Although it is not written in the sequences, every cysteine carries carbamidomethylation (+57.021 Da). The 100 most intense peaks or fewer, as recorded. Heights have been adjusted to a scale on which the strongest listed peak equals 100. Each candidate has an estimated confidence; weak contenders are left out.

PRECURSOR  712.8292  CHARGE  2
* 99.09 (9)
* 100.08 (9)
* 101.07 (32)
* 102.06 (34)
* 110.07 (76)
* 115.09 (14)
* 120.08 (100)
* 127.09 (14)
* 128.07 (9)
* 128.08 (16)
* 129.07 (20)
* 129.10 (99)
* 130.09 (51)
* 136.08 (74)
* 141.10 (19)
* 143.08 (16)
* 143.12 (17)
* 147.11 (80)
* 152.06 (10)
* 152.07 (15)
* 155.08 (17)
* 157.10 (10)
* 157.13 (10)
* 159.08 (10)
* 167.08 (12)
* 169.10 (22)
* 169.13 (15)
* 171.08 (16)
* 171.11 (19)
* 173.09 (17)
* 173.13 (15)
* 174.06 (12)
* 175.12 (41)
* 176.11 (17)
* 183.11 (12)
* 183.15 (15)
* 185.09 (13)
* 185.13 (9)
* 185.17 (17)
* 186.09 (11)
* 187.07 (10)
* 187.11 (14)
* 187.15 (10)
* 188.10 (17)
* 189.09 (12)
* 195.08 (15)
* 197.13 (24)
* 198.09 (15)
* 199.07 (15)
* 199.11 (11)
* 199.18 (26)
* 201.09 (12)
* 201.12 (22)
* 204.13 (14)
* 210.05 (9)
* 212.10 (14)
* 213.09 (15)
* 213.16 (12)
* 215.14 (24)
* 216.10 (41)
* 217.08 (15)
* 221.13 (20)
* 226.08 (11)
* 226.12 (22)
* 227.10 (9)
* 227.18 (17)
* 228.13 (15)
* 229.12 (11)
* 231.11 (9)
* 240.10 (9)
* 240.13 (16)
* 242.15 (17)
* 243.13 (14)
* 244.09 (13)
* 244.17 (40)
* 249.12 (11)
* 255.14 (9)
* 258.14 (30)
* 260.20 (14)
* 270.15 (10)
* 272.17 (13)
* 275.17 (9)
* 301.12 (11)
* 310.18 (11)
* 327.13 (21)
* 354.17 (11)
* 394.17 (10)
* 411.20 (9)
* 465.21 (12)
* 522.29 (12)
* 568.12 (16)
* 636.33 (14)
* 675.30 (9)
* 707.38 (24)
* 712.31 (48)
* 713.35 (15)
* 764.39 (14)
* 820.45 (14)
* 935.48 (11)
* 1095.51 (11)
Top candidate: NTNCDIANDFLK 0.99
PTMs: only the fixed ones | Molecular formula: C59H93N17O22S | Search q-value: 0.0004
Fragment assignments: 147.11 = y1, 260.20 = y2, 522.29 = y4, 636.33 = y5, 707.38 = y6, 820.45 = y7, 935.48 = y8, 1095.51 = y9, 216.10 = b2, 129.10 = y1-H2O, 130.09 = y1-NH3, 198.09 = b2-H2O, 199.07 = b2-NH3, 188.10 = a2, 301.12 = int(AND), 120.08 = imm(F)

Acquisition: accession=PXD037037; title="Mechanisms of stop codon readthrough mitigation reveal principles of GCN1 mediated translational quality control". Organisms in this study: Caenorhabditis elegans and Homo sapiens. The digest was prepared with trypsin. Run on Q Exactive HF, fragmented with HCD.